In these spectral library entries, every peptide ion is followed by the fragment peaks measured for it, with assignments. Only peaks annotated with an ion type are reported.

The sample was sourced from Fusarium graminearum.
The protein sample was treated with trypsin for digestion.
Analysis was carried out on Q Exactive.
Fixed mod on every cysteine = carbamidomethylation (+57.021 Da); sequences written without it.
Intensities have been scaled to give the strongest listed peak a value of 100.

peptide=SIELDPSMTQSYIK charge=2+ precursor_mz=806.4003
129.102 3 y(1)-H2O
130.086 2 y(1)-NH3
136.076 6 Y immonium
147.113 4 y(1)
157.098 2 PS-CO internal
167.082 2 PS-H2O internal
173.129 88 a(2)
185.092 3 PS internal
201.124 54 b(2)
215.140 9 IE-CO internal
225.124 13 IE-H2O internal
229.119 2 LD internal
243.134 5 IE internal
260.198 3 y(2)
300.120 2 DPS internal
302.171 2 a(3)
312.157 5 b(3)-H2O
330.167 40 b(3)
340.151 19 ELD-H2O internal
358.162 10 ELD internal
415.259 2 a(4)
417.182 4 PSMT internal
423.264 3 y(3)
443.252 3 b(4)
510.297 10 y(4)
527.768 10 y(9)^2+
540.266 2 b(5)-H2O
545.239 6 PSMTQ internal
632.274 4 PSMTQS internal
638.356 6 y(5)
739.401 14 y(6)
870.444 9 y(7)
957.474 12 y(8)
1054.527 100 y(9)
1169.556 27 y(10)
1282.639 12 y(11)
1393.672 2 y(12)-H2O
1411.688 8 y(12)
Confidence: 0.99

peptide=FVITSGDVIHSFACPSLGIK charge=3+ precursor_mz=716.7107
187.145 7 IT-CO internal
215.140 9 IT internal
219.150 100 a(2)
247.144 53 b(2)
260.088 7 SGD internal
317.219 10 y(3)
359.156 6 SGDV internal
361.135 9 TSGD internal
430.301 5 y(4)
599.805 6 y(11)-H2O^2+
608.818 19 y(11)^2+
614.386 22 y(6)
665.351 6 y(12)^2+
714.891 4 y(13)^2+
774.418 7 y(7)
800.911 9 y(15)^2+
835.929 5 y(16)-NH3^2+
844.425 13 y(16)^2+
845.455 17 y(8)
886.439 4 y(17)-NH3^2+
894.955 24 y(17)^2+
895.453 37 y(17)^2+ 13C
951.494 16 y(18)^2+
951.993 23 y(18)^2+ 13C
992.515 21 y(9)
1079.556 35 y(10)
1216.615 41 y(11)
1329.703 8 y(12)
1330.704 9 y(12) 13C
1428.776 4 y(13)
Confidence: 0.99